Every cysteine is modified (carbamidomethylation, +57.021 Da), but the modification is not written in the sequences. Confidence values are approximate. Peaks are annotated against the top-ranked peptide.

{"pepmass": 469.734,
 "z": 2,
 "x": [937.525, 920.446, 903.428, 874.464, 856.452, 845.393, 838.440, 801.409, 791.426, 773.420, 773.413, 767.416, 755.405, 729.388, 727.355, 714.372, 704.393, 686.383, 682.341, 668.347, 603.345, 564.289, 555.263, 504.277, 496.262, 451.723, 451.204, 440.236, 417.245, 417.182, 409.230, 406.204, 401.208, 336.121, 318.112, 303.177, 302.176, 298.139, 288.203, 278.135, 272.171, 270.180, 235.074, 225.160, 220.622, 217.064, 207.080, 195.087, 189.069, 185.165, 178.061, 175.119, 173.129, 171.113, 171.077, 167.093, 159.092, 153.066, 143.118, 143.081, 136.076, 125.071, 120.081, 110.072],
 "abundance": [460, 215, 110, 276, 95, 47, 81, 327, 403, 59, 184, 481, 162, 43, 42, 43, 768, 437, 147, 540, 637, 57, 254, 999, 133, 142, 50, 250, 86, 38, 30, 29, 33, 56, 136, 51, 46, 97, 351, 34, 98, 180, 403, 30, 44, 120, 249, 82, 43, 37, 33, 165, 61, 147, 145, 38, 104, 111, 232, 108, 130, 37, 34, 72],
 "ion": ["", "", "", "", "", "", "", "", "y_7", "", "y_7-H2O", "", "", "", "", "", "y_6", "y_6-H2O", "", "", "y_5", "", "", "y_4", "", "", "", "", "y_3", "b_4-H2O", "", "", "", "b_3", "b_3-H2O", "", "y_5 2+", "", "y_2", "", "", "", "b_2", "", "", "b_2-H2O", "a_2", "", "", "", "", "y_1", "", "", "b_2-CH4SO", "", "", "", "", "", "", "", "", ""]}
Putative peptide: M[Oxidation]STVSELR, secure, 99%
Modifications: oxidation on M1 | Formula: C37H67N11O15S | Monoisotopic mass: 937.4539 Da | Bond coverage: 7 of 7 | Taxon: Homo sapiens

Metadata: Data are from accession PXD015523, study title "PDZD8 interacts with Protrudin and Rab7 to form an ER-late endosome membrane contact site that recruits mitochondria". Source species: Homo sapiens. Sample conditions: strain: HCT116; material: cells; treatment: DSP crosslinking; extract: immunoprecipitation, on-bead tryptic digest. The sample was digested using trypsin. These spectra were measured on Q Exactive Plus. The software merged each recognised isotope cluster into one peak at charge 1.